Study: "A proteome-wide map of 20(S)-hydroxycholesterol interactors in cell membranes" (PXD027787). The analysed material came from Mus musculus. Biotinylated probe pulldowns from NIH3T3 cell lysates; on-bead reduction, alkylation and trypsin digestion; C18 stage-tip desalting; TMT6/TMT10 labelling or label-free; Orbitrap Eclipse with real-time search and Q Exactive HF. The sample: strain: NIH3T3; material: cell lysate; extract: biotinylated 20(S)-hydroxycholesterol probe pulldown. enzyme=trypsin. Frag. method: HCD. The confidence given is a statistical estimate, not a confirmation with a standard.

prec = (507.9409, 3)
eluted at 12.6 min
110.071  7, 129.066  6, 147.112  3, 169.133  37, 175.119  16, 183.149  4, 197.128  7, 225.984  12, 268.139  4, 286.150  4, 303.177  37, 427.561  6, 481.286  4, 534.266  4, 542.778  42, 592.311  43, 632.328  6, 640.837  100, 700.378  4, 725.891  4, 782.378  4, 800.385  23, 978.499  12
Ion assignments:
y1	175.119
y2	303.177
y7	800.385
y9++	542.778
y10++	592.311
y11++	640.837
y11+++	427.561
y13++	725.891
b2	129.066
y2-NH3	286.150
y7-H2O	782.378
y9-NH3++	534.266
y11-NH3++	632.328
int PV-CO	169.133
int PV	197.128
int PVQR	481.286
Ranked matches:
1) AGLPVQRPEAAEQR: 0.99
Mods: none | Formula: C64H108N22O21 | Theoretical neutral mass: 1520.8059 Da | Mass error: -3.3 ppm | Matched intensity: 88% | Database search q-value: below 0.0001 | Residues the ladder does not order: Q6-R7, P8-E12